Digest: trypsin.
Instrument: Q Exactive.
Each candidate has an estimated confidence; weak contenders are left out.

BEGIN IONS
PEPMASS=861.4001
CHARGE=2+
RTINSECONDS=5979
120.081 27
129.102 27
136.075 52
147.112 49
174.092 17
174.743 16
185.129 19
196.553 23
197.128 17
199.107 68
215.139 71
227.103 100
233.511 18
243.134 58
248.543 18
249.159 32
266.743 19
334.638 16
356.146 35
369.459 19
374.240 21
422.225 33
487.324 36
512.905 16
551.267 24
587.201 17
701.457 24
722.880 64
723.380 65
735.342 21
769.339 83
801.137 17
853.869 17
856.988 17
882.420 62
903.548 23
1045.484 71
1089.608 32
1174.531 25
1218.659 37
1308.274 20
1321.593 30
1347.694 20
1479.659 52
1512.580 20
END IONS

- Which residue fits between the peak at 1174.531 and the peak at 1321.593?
  A gap of 147.062 fits phenylalanine (F), residue mass 147.068.

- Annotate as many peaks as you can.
  147.112 = y1+, 422.225 = y4+, 551.267 = y5+, 769.339 = y7+, 882.420 = y8+, 1045.484 = y9+, 1174.531 = y10+, 1321.593 = y11+, 1479.659 = y13+, 243.134 = b2+, 129.102 = y1-H2O+, 215.139 = a2+, 120.081 = imm F, 136.075 = imm Y

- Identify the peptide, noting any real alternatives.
  LEGTFEYLSMESSTK, 0.99

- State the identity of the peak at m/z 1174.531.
  That's y10+ at m/z 1174.531, in other words the last 10 residues (EYLSMESSTK), charge 1+.

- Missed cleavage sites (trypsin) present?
  None.

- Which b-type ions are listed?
  b2.

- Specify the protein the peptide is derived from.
  Apolipoprotein B-100-like (LOC115574656, A0A671W857), residues 3158 to 3172 (other genes whose proteins hold it: 1).